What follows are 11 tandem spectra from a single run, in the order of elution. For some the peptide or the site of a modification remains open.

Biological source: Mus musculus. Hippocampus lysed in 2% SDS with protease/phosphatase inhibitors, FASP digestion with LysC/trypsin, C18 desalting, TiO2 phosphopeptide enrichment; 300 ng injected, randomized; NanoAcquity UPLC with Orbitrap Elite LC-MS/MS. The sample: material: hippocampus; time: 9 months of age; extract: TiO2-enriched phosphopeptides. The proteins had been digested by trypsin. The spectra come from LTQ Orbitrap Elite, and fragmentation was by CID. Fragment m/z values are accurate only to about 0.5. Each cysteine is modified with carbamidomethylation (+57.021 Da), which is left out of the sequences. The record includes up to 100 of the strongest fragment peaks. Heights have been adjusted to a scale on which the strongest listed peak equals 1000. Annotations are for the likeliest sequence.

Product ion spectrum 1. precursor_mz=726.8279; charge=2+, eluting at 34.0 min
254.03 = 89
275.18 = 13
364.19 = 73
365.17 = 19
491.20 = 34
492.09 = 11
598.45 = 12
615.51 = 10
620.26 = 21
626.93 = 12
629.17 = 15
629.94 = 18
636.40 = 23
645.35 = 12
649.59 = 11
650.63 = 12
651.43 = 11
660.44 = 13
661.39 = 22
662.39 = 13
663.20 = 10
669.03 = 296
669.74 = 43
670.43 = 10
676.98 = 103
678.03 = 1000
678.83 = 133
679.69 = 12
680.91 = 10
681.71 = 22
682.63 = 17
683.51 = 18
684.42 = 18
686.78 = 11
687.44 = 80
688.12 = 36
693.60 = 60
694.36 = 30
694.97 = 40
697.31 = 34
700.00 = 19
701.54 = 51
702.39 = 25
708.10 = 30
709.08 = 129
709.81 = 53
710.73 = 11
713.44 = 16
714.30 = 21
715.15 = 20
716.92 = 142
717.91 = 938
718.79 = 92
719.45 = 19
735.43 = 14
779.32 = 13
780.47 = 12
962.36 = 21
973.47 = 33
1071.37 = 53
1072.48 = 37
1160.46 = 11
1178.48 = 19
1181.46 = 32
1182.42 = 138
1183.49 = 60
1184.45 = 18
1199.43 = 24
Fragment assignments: -
Interpretation: no reliable match

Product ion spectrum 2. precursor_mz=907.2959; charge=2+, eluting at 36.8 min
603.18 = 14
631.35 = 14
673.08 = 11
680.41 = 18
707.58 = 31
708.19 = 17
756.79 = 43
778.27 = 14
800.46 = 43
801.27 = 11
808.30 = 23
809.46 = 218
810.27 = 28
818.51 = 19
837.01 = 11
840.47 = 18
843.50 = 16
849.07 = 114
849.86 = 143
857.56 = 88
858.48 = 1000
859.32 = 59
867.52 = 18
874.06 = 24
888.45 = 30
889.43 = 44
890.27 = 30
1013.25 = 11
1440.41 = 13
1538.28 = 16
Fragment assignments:
756.79,y12^2
707.58,y12-H3PO4^2
800.46,b7-H3PO4
1440.41,b12-H3PO4
858.48,precursor-H3PO4^2
Interpretation: WDGEDKS[Phospho]DQS[Phospho]DDEK
Confidence: fairly high
Not ruled out: -
Monoisotopic mass: 1812.5765 Da
Species: Mus musculus
Residues the ladder does not order: W1-D2, G3-K14

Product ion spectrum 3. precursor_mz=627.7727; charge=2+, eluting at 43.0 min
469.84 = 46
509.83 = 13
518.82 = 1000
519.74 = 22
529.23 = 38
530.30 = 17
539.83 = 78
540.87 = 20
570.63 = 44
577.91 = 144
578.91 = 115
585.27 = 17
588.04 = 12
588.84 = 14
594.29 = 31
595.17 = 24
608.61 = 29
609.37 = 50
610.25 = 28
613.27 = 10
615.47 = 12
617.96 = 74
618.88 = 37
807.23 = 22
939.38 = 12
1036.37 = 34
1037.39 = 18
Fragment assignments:
1036.37,y10
518.82,y10^2
613.27,b6
469.84,y10-H3PO4^2
1037.39,y10 13C
Interpretation: FAPPAESGS[Phospho]PSK
Confidence: low
Not ruled out: FAPPAES[Phospho]GSPSK, very low; FAPPAESGSPS[Phospho]K, very low
Species: Mus musculus

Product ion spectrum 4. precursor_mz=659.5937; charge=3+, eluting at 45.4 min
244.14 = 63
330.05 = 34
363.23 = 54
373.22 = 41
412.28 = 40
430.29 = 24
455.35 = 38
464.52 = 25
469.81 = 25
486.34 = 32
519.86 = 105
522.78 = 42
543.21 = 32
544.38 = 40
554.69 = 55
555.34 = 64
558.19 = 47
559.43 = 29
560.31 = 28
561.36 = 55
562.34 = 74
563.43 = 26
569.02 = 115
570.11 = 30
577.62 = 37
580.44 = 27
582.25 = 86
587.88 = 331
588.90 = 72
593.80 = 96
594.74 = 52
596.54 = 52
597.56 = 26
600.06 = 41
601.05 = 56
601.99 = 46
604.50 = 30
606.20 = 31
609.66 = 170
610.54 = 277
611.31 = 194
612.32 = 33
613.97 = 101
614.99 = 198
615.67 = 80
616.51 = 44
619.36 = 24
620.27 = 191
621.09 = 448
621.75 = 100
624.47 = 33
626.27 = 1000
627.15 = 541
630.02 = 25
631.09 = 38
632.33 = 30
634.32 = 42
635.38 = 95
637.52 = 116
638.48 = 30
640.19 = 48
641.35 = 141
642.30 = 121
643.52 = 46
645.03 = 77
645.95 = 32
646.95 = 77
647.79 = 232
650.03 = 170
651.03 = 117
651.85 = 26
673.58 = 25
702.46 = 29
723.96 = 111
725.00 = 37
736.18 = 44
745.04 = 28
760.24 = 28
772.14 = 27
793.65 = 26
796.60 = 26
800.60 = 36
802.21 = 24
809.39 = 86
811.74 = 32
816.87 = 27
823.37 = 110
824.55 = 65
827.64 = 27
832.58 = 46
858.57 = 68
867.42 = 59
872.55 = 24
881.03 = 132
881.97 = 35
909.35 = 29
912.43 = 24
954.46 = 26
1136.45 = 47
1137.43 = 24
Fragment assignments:
244.14,y2 +PK
823.37,y7
881.03,y14^2
587.88,y14^3
912.43,b7
621.09,b10^2 +LES
824.55,y7 13C
Interpretation: ESPCRDS[Phospho]LESS[Phospho]PVEPK
Confidence: medium
Not ruled out: ES[Phospho]PCRDSLESS[Phospho]PVEPK, very low
Species: Mus musculus

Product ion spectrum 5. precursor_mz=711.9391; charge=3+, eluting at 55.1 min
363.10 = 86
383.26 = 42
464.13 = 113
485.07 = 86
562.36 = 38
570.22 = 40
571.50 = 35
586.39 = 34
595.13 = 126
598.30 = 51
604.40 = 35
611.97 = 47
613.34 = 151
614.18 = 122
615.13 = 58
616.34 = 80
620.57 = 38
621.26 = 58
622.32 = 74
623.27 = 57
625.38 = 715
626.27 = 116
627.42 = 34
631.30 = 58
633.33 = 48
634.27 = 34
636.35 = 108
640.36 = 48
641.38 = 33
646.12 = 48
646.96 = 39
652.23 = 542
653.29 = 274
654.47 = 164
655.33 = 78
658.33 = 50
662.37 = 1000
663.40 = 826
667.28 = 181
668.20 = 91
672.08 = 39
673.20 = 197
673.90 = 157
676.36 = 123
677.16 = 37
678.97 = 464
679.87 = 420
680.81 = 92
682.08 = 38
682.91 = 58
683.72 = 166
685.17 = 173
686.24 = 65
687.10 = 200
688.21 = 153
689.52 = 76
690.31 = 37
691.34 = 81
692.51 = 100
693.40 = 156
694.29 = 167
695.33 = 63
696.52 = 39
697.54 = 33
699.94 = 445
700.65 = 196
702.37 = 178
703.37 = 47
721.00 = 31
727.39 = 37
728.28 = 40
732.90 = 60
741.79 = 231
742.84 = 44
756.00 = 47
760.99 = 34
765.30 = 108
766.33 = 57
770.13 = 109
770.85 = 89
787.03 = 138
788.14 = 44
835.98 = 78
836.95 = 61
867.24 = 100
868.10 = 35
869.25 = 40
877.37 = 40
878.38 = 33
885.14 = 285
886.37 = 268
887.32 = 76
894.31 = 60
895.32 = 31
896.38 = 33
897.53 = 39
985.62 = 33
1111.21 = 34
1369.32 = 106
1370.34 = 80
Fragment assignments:
363.10,y3 +SEK
464.13,y4 +T
595.13,y5 +M
652.23,y6 +G
765.30,y7 +I
894.31,y8 +E
625.38,y11^2 +PEE
885.14,b7
1111.21,b9 +PE
1369.32,b11 +EE
685.17,b11^2
741.79,b12^2 +I
770.13,b13^2 +G
616.34,y11-H2O^2
658.33,b6-H3PO4
867.24,b7-H2O
636.35,b11-H3PO4^2
676.36,b11-H2O^2
787.03,b14-H3PO4^2
678.97,precursor-H3PO4^3
653.29,y6 13C
766.33,y7 13C
868.10,b7-H2O 13C
895.32,y8 13C
1370.34,b11 13C
Interpretation: ESES[Phospho]DQEPEEEIGMTSEK
Confidence: low
Not ruled out: ES[Phospho]ESDQEPEEEIGMTSEK, low
Species: Mus musculus

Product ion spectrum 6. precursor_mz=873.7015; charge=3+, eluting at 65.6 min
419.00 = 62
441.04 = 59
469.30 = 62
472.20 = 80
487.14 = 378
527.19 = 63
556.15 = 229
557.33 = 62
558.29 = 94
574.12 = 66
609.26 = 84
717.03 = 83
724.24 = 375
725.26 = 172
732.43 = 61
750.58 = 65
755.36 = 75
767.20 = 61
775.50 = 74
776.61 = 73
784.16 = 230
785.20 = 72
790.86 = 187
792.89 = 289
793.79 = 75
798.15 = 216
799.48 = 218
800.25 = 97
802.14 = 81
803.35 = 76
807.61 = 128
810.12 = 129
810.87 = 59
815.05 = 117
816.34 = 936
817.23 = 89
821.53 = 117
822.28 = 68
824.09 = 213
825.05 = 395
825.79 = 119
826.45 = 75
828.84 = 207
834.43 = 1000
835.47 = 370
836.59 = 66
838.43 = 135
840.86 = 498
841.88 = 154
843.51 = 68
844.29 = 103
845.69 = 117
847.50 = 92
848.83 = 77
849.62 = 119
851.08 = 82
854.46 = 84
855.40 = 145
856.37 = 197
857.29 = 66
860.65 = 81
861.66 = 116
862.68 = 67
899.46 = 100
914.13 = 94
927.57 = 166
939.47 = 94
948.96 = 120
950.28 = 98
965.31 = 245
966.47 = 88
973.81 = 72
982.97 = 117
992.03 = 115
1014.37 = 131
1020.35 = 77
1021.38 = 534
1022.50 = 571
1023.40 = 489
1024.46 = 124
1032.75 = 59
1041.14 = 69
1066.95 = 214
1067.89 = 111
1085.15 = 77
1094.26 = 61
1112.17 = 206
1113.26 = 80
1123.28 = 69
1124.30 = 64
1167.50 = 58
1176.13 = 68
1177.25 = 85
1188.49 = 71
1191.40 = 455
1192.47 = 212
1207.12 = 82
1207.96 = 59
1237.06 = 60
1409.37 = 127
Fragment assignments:
487.14,y6
558.29,y7 +A
784.16,y9 +PE
965.31,y10 +T[Phospho]
1094.26,y11 +E
1191.40,y12 +P
556.15,b5
724.24,b7 +PA
950.28,b9 +PE
1021.38,b10 +A
1066.95,b19^2
1022.50,b18-H2O^2
1207.12,b23-H2O^2
840.86,precursor-H3PO4^3
557.33,b5 13C
725.26,b7 13C
785.20,y9 13C
966.47,y10 13C
1192.47,y12 13C
Interpretation: LSPEEPAPEAPET[Phospho]PET[Phospho]PEAPGGSAV
Confidence: fairly high
Not ruled out: -
Monoisotopic mass: 2618.0714 Da
Species: Mus musculus
Residues the ladder does not order: L1-E5, P6-A7, P8-E9, P11-T13, P17-E18, P20-V25

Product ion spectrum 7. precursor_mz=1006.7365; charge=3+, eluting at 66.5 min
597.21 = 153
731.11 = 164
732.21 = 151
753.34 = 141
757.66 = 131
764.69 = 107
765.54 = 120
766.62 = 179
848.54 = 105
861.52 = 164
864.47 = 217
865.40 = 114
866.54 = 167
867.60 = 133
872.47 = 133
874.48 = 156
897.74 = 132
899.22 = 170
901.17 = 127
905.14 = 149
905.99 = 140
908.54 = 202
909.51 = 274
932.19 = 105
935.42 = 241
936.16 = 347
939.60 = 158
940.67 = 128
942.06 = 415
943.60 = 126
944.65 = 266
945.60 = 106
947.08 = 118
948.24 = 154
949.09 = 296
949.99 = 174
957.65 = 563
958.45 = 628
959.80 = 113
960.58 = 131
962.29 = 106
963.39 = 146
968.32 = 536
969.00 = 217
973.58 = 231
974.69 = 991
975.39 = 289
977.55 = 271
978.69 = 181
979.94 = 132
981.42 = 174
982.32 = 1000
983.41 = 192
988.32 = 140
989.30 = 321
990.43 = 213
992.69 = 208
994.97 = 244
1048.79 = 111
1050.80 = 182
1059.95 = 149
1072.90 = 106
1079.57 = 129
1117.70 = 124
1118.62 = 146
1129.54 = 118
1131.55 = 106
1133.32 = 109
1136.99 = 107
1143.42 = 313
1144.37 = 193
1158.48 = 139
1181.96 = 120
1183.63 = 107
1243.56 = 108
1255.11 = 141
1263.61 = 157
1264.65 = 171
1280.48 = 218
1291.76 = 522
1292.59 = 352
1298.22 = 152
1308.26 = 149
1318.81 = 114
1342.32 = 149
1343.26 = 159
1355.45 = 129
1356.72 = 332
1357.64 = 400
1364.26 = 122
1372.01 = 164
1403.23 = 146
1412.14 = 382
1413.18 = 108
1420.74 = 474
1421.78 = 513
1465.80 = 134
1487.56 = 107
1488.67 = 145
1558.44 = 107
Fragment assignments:
1158.48,y10
1487.56,y13 +AEE
1558.44,y14 +A
1143.42,y22^2
1291.76,y25^2 +PQA
1342.32,y26^2 +T
861.52,b8
958.45,b9 +P
731.11,b15^2
766.62,b16^2 +A
866.54,b18^2 +AE
1059.95,b21^2 +EEE
1117.70,b22^2 +D
1181.96,b23^2 +E
1263.61,b24^2 +Y
1364.26,b27^2 +SGG
1420.74,b28^2 +L
975.39,b10-H3PO4
Interpretation: S[Phospho]PATPQAKPDGAAGMAAEEEEDEYSGGLC
Confidence: low
Not ruled out: SPAT[Phospho]PQAKPDGAAGMAAEEEEDEYSGGLC, very low
Species: Mus musculus

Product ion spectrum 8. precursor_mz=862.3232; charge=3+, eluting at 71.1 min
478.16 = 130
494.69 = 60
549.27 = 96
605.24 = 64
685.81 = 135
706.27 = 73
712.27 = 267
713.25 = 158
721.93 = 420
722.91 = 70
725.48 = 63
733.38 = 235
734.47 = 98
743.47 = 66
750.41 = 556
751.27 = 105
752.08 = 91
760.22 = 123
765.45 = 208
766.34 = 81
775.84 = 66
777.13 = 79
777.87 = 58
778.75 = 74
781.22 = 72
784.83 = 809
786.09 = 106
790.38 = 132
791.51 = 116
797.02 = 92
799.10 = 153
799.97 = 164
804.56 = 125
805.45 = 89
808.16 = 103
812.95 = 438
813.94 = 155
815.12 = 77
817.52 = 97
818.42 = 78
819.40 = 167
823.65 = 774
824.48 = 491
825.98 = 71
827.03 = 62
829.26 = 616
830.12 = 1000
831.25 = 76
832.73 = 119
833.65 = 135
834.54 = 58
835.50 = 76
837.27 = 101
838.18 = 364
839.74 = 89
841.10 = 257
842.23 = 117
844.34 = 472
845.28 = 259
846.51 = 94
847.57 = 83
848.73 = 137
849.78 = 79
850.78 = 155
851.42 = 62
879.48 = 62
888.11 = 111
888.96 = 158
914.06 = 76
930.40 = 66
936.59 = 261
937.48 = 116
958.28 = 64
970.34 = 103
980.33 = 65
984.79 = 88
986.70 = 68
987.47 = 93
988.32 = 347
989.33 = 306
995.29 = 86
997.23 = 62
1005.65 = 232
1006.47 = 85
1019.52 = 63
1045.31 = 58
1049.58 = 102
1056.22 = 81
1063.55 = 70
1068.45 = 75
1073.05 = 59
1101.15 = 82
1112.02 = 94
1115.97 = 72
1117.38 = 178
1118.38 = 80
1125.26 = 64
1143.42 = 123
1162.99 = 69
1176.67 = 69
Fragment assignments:
478.16,y4
549.27,y5 +A
712.27,y6 +Y
841.10,y7 +E
988.32,y8 +F
1117.38,y9 +E
721.93,y12^2 +PDL
765.45,y13^2 +S
760.22,b6
1056.22,b8 +S[Phospho]E
1143.42,b9 +S
799.10,b13^2
1112.02,b18^2
958.28,b8-H3PO4
1125.26,b9-H2O
685.81,b12-H3PO4^2
750.41,b13-H3PO4^2
823.65,b14-H3PO4^2
970.34,y8-H2O or b16-H3PO4^2
713.25,y6 13C
842.23,y7 13C
1118.38,y9 13C
Interpretation: KDS[Phospho]EGYS[Phospho]ESPDLEFEYADTDK
Confidence: low
Not ruled out: KDSEGY[Phospho]S[Phospho]ESPDLEFEYADTDK, very low; KDS[Phospho]EGY[Phospho]SESPDLEFEYADTDK, very low; KDS[Phospho]EGYSES[Phospho]PDLEFEYADTDK, very low
Species: Mus musculus

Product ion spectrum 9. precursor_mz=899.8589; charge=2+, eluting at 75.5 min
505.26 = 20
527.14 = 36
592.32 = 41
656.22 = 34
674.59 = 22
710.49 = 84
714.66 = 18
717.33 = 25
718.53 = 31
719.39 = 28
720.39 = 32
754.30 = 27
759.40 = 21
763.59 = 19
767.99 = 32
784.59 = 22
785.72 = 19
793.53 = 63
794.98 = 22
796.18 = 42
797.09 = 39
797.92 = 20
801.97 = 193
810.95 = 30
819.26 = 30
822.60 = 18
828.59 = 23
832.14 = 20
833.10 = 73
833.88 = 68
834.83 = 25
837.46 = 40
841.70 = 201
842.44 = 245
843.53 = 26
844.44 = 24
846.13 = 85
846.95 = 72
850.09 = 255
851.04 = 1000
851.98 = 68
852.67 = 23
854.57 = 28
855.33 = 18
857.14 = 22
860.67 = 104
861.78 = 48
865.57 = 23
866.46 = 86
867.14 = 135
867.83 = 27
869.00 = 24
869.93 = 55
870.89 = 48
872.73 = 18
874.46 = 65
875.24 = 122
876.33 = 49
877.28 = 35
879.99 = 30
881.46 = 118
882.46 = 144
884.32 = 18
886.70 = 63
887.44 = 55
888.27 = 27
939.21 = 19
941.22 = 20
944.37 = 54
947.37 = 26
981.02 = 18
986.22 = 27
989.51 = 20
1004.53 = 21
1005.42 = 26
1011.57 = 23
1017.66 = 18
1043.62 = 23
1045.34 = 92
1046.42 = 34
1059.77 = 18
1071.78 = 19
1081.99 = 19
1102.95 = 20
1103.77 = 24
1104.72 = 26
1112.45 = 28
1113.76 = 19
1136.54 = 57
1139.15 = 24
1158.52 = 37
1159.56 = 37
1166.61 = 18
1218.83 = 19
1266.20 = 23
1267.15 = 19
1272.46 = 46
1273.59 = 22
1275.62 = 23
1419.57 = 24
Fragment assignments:
505.26,y4
592.32,y5 +S
720.39,y6 +Q
887.44,y7 +S[Phospho]
944.37,y8 +G
1045.34,y9 +T
1158.52,y10 +L
1272.46,y11 +N
1419.57,y12 +F
710.49,y12^2
527.14,b4
754.30,b6 +NL
947.37,y9-H3PO4
656.22,b6-H3PO4
851.04,precursor-H3PO4^2
888.27,y7 13C
1046.42,y9 13C
1273.59,y11 13C
Interpretation: S[Phospho]PDFNLTGS[Phospho]QSNMLK
Confidence: fairly high
Not ruled out: -
Monoisotopic mass: 1797.7046 Da
Species: Mus musculus
Residues the ladder does not order: S1-D3, N12-K15

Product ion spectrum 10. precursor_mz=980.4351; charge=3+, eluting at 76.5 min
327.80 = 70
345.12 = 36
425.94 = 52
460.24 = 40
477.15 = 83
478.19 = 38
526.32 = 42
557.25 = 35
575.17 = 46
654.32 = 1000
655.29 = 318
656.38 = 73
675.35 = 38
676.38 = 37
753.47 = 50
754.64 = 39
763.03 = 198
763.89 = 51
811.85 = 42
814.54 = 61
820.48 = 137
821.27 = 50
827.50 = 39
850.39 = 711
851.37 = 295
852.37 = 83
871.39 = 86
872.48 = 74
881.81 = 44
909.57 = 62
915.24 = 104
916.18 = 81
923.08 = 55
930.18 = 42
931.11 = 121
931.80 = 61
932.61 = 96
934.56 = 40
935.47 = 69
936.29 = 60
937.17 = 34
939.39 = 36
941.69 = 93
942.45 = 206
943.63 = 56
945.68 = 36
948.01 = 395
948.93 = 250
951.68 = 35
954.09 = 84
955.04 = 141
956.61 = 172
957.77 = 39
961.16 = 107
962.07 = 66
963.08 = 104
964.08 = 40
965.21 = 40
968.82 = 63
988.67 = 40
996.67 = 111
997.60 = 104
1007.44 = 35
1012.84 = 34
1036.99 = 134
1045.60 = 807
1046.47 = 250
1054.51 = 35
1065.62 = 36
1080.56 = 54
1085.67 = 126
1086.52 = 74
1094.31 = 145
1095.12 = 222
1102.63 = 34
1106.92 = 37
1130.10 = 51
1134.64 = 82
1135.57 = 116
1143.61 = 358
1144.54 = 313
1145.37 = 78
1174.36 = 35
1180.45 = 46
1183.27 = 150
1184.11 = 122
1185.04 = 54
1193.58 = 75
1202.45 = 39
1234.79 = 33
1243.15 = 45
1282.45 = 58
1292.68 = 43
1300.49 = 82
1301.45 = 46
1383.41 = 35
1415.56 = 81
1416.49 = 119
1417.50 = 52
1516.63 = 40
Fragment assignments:
345.12,y3 +AVR
460.24,y4 +D
654.32,y6 +PP
753.47,y7 +V
850.39,y8 +P
763.03,y14^2
820.48,y15^2 +D
954.09,y18^2 +PGL
575.17,b4
1300.49,b11
1415.56,b12 +D
1045.60,b18^2
1143.61,b20^2 +PV
988.67,y19-H3PO4^2
477.15,b4-H3PO4
935.47,b8-H3PO4
1202.45,b11-H3PO4
1282.45,b11-H2O
932.61,b17-H3PO4^2
996.67,b18-H3PO4^2
1094.31,b19^2 or b20-H3PO4^2
1134.64,y21^2 or b20-H2O^2
1183.27,y22^2 or b21-H2O^2
948.01,precursor-H3PO4^3
655.29,y6 13C
851.37,y8 13C
1301.45,b11 13C
Interpretation: TYET[Phospho]PPPS[Phospho]PGLDPTFSNQPVPPDAVR
Confidence: low
Not ruled out: T[Phospho]YETPPPS[Phospho]PGLDPTFSNQPVPPDAVR, very low; TY[Phospho]ETPPPS[Phospho]PGLDPTFSNQPVPPDAVR, very low
Species: Mus musculus

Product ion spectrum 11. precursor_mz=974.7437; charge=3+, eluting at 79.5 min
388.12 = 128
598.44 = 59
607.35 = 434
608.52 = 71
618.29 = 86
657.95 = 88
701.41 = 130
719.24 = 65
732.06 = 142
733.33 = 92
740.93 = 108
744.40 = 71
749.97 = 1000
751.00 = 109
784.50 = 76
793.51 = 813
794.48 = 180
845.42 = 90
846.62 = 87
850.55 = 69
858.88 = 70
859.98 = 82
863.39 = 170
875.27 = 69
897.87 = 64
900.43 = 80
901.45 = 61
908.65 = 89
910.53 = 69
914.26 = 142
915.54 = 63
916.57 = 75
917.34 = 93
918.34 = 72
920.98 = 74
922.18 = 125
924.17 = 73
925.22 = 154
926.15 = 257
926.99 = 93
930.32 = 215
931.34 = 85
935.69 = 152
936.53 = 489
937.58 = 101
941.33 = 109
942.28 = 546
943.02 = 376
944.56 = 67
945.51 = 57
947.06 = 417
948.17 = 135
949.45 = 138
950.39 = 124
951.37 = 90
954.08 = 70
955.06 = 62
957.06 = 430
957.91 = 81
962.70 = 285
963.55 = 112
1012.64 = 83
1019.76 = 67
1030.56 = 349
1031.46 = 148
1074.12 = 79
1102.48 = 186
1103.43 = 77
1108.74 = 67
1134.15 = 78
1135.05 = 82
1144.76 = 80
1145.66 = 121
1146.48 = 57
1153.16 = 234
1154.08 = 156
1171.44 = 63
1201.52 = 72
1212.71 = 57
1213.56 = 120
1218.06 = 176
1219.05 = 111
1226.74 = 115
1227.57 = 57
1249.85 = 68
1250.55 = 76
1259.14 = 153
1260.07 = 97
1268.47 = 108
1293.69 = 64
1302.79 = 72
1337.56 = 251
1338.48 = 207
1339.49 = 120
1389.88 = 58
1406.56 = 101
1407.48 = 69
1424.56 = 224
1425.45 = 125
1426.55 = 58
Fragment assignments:
388.12,y4
733.33,y7 +PTF
900.43,y8 +S[Phospho]
1213.56,y11 +PSE
607.35,y11^2
657.95,y12^2 +T
749.97,y14^2 +PS
793.51,y15^2 +S
947.06,y18^2 +PPL
1030.56,y19^2 +S[Phospho]
1074.12,y20^2 +S
1102.48,y21^2 +G
1153.16,y22^2 +T
1226.74,y23^2 +F
618.29,b5
719.24,b6 +T
863.39,b8 +GS
1337.56,b12
1424.56,b13 +S
744.40,y15-H3PO4^2
845.42,b8-H2O
1406.56,b13-H2O
1135.05,b21-H2O^2
1145.66,b22-H3PO4^2
701.41,y13^2 or b6-H2O
1259.14,b23-H2O^2 or y24-H3PO4^2
942.28,precursor-H3PO4^3
1338.48,b12 13C
1407.48,b13-H2O 13C
1425.45,b13 13C
Interpretation: GYSYFTGSS[Phospho]PPLSPSTPSES[Phospho]PTFSPGK
Confidence: medium
Not ruled out: GYSYFTGSS[Phospho]PPLSPSTPS[Phospho]ESPTFSPGK, very low
Species: Mus musculus